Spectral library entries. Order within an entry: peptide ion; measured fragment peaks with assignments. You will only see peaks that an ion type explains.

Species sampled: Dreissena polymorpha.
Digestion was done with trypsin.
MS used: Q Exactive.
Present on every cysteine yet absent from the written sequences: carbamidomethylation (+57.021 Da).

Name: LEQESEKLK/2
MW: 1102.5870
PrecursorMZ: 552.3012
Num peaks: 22
84.0449 9 Imm-E-H2O
84.0813 37 Imm-K-NH3
86.0969 35 Imm-L/I
101.0715 11 Imm-Q
101.1077 2 Imm-K
102.0554 7 Imm-E
129.1024 100 y1-H2O
130.0867 11 y1-NH3
147.1125 15 y1
215.1390 30 a2
243.1337 15 b2
260.1968 5 y2
388.2928 6 y3
422.2318 5 y7-H2O²⁺
422.7252 9 y7-NH3²⁺
486.7515 5 y8-H2O²⁺
604.3668 13 y5
733.4067 12 y6
843.4554 3 y7-H2O
844.4374 11 y7-NH3
861.4714 18 y7
990.5038 8 y8
Match confidence: 99%

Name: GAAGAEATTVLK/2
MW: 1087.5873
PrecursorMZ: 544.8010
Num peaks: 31
84.0814 16 Imm-K-NH3
86.0968 12 Imm-L/I
101.0713 59 a2
102.0549 3 Imm-E
129.0658 100 b2
129.1023 20 y1-H2O
130.0863 4 y1-NH3
147.1126 19 y1
155.0813 56 AT-H2O internal
173.0916 4 AT internal
200.1026 32 b3
201.0863 11 AE internal
229.1286 10 a4
257.1243 18 b4
258.1079 4 GAE internal
260.1960 24 y2
300.1653 12 a5
328.1589 3 b5
329.1450 6 AGAE internal
359.2660 13 y3
373.2096 3 ATTV internal
416.7414 3 y8²⁺
460.3103 12 y4
561.3606 20 y5
632.3973 46 y6
743.4214 7 y7-H2O
761.4408 49 y7
832.4731 19 y8
871.4812 2 y9-H2O
889.4963 46 y9
960.5320 11 y10
Match confidence: 99%

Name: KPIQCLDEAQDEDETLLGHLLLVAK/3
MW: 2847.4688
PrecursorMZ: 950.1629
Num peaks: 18
218.1499 59 y2
308.1710 19 LGH internal
317.2195 32 y3
339.2402 20 b3
421.2551 21 LLGH internal
430.3021 28 y4
543.3884 25 y5
627.3209 25 b5
793.5314 19 y7
850.5552 100 y8
855.4391 34 b7
963.6407 50 y9
984.4836 41 b8
1055.5209 54 b9
1076.7262 25 y10
1153.5659 24 b20²⁺
1183.5765 40 b10
1298.6052 35 b11
Match confidence: 99%

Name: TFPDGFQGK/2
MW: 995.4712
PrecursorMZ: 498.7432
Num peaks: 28
70.0658 43 Imm-P
74.0607 8 a1
84.0449 7 Imm-Q-NH3
84.0814 19 Imm-K-NH3
101.0714 15 Imm-Q
120.0810 46 Imm-F
129.1022 31 y1-H2O
130.0860 7 y1-NH3
147.1125 10 y1
158.0930 3 QG-CO internal
185.0919 7 PD-CO internal
186.0877 6 QG internal
204.1338 8 y2
213.0870 6 PD internal
221.1285 100 a2
249.1244 9 b2
270.1088 8 PDG internal
314.1829 2 y3-H2O
315.1670 7 y3-NH3
320.1209 3 DGF internal
332.1922 6 y3
374.6852 31 y7²⁺
417.1758 4 FPDG internal
479.2609 2 y4
536.2815 18 y5
545.2354 5 PDGFQ internal
651.3100 21 y6
748.3617 35 y7
Match confidence: 99%